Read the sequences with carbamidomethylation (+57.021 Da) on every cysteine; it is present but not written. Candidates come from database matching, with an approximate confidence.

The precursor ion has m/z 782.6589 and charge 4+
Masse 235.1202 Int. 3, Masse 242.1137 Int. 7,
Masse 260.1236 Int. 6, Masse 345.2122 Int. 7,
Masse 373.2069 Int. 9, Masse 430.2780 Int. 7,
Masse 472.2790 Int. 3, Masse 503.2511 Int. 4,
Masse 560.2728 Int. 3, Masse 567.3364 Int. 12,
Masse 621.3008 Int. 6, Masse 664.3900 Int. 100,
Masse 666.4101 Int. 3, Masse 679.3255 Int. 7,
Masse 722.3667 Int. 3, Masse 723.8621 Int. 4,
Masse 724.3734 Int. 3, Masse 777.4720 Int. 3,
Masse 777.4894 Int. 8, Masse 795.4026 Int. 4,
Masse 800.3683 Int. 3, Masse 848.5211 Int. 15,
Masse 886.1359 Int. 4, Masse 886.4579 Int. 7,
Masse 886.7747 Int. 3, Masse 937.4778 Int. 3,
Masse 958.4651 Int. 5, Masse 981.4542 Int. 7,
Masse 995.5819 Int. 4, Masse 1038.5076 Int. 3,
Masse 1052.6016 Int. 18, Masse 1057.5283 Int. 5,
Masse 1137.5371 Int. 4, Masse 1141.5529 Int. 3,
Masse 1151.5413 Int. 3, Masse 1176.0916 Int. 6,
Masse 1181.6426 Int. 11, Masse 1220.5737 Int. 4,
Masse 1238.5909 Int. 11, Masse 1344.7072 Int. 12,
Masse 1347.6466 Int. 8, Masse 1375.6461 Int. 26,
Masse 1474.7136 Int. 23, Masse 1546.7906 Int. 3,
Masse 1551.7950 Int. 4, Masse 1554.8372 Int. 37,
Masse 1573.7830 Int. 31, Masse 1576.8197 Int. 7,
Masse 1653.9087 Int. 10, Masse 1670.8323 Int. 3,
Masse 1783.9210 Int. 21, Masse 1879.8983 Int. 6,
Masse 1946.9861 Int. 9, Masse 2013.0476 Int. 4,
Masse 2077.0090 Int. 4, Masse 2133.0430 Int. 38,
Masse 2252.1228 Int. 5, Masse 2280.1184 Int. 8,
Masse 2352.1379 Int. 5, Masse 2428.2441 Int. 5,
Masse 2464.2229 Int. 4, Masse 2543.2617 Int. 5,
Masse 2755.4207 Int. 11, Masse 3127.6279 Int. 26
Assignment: TTGIVLDSGDGVTHVVPIYEGFALPHAIAR and a sodium ion in place of a proton (+21.982 Da), position not fixed by the fragments
Match confidence: 90%
Observed mass: 3126.606 Da
Fragment matches:
Masse 235.1202 Int. 3 internal PH, Masse 242.1137 Int. 7 b3-H2O,
Masse 260.1236 Int. 6 b3, Masse 345.2122 Int. 7 a4,
Masse 373.2069 Int. 9 b4, Masse 430.2780 Int. 7 y4,
Masse 472.2790 Int. 3 b5, Masse 503.2511 Int. 4 internal PIYE,
Masse 560.2728 Int. 3 internal PIYEG, Masse 567.3364 Int. 12 y5,
Masse 621.3008 Int. 6 ?, Masse 664.3900 Int. 100 y6,
Masse 666.4101 Int. 3 ?, Masse 679.3255 Int. 7 b14-H2O²⁺,
Masse 722.3667 Int. 3 ?, Masse 723.8621 Int. 4 ?,
Masse 724.3734 Int. 3 ?, Masse 777.4720 Int. 3 y7,
Masse 777.4894 Int. 8 ?, Masse 795.4026 Int. 4 ?,
Masse 800.3683 Int. 3 ?, Masse 848.5211 Int. 15 y8,
Masse 886.1359 Int. 4 ?, Masse 886.4579 Int. 7 ?,
Masse 886.7747 Int. 3 ?, Masse 937.4778 Int. 3 ?,
Masse 958.4651 Int. 5 ?, Masse 981.4542 Int. 7 b10,
Masse 995.5819 Int. 4 y9, Masse 1038.5076 Int. 3 b20²⁺,
Masse 1052.6016 Int. 18 y10, Masse 1057.5283 Int. 5 ?,
Masse 1137.5371 Int. 4 b12, Masse 1141.5529 Int. 3 ?,
Masse 1151.5413 Int. 3 ?, Masse 1176.0916 Int. 6 b23²⁺,
Masse 1181.6426 Int. 11 y11, Masse 1220.5737 Int. 4 b13-H2O,
Masse 1238.5909 Int. 11 b13, Masse 1344.7072 Int. 12 y12,
Masse 1347.6466 Int. 8 a14, Masse 1375.6461 Int. 26 b14,
Masse 1474.7136 Int. 23 b15, Masse 1546.7906 Int. 3 ?,
Masse 1551.7950 Int. 4 ?, Masse 1554.8372 Int. 37 y14,
Masse 1573.7830 Int. 31 b16, Masse 1576.8197 Int. 7 ?,
Masse 1653.9087 Int. 10 y15, Masse 1670.8323 Int. 3 b17,
Masse 1783.9210 Int. 21 b18, Masse 1879.8983 Int. 6 ?,
Masse 1946.9861 Int. 9 b19, Masse 2013.0476 Int. 4 ?,
Masse 2077.0090 Int. 4 ?, Masse 2133.0430 Int. 38 b21,
Masse 2252.1228 Int. 5 a22, Masse 2280.1184 Int. 8 b22,
Masse 2352.1379 Int. 5 ?, Masse 2428.2441 Int. 5 y23,
Masse 2464.2229 Int. 4 b24, Masse 2543.2617 Int. 5 y24,
Masse 2755.4207 Int. 11 y26, Masse 3127.6279 Int. 26 p

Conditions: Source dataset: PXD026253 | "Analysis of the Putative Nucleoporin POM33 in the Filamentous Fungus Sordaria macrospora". Sample species: Sordaria macrospora. Recorded for this sample: material: mycelium; medium: biomalt maize medium (BMM), liquid; time: 3 days growth; extract: anti-TagRFP-T pulldown, in-gel tryptic digest. Protein digestion was performed with trypsin. The spectra were recorded on Q Exactive HF. Processing: isotope clusters collapsed and converted to charge 1; other peaks left as measured.